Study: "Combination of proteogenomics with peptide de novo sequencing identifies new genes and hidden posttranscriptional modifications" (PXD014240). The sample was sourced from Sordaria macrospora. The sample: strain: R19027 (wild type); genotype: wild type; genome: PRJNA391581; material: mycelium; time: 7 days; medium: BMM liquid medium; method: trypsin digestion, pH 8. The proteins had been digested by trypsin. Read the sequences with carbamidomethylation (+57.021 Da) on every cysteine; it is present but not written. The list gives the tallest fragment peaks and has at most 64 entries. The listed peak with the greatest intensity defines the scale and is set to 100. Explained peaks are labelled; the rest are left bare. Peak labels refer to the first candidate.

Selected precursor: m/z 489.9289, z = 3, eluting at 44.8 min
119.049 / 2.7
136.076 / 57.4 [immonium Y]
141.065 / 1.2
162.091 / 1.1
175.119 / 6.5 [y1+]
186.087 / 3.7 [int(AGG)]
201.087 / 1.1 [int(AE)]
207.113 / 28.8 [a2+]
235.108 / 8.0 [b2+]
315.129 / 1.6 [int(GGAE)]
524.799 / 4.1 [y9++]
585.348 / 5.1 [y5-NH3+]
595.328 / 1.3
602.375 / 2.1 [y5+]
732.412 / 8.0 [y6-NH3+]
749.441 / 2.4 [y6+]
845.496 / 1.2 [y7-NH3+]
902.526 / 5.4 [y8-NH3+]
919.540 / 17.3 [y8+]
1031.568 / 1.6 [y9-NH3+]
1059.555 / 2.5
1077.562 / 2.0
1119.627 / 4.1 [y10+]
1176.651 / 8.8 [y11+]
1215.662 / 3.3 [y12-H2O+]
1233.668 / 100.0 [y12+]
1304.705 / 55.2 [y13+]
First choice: YAGGAEGLFGTLRR
Est. probability: 99%
Elemental formula: C65H102N20O19 | Monoisotopic mass: 1466.7630 Da | Matched intensity: 97% | Backbone bonds with an ion: 9 of 13 | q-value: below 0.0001 | From protein: Amidase domain-containing protein (SMACR_00502, A0A8S9A442) | Species: Sordaria macrospora | Observed mass: 1466.765 Da | Residues whose order the peaks leave open: G7-L8, G10-R13